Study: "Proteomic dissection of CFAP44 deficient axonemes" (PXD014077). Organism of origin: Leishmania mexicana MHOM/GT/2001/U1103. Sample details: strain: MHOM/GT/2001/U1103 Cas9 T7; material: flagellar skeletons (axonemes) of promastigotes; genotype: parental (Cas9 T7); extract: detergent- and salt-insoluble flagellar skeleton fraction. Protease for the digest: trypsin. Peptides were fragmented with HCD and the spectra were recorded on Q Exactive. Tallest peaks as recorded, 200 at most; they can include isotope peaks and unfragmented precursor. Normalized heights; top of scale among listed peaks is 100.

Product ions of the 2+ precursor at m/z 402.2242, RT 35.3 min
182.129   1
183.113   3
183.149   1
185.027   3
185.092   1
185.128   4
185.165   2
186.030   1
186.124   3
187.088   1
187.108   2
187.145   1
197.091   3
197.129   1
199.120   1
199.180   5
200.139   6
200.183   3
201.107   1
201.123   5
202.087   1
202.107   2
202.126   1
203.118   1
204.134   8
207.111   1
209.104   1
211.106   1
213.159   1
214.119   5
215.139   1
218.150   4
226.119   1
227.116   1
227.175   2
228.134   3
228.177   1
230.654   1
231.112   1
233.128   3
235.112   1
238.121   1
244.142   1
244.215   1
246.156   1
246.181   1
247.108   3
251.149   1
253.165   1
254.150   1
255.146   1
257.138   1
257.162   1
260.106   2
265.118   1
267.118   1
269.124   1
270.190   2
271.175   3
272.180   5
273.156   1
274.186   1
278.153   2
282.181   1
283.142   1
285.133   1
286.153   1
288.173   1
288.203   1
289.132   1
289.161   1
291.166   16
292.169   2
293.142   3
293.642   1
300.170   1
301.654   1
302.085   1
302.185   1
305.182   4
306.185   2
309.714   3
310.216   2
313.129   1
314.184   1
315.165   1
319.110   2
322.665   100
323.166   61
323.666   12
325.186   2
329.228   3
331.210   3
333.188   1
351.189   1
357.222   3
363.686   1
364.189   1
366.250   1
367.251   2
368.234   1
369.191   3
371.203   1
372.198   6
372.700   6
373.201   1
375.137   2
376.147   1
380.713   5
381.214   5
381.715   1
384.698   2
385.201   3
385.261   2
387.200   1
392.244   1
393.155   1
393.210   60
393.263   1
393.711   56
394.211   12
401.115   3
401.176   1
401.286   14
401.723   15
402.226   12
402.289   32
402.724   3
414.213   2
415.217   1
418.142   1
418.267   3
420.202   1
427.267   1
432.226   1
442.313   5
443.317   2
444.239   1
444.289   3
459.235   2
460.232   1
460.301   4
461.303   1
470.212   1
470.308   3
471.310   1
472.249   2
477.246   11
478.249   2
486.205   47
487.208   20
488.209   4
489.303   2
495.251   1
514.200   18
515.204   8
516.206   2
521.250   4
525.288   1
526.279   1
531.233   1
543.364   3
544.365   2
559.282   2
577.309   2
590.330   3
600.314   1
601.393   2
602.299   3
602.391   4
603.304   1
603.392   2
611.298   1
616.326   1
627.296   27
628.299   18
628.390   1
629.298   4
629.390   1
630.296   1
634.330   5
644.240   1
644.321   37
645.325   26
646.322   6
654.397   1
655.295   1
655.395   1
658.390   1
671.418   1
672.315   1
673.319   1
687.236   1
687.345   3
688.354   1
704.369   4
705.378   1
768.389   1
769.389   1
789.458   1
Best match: VNIWSGK
ID confidence: 0.90
PTMs: none; Molecular formula: C37H58N10O10; Intensity explained: 9%; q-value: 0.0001; From protein: Chorein N-terminal domain-containing protein (LMXM_16_0780, E9AQN7)
Peaks accounted for: 186.12 [a_2], 187.11 [y_2-NH3], 197.09 [b_2-NH3], 204.13 [y_2], 214.12 [b_2], 273.16 [y_3-H2O], 291.17 [y_3], 292.17 [y_3+i], 402.23 [precursor^2], 402.72 [precursor^2+i], 459.24 [y_4-H2O], 477.25 [y_4], 478.25 [y_4+i], 590.33 [y_5], 600.31 [b_5], 687.35 [y_6-NH3], 688.35 [y_6-NH3+i], 704.37 [y_6], 705.38 [y_6+i]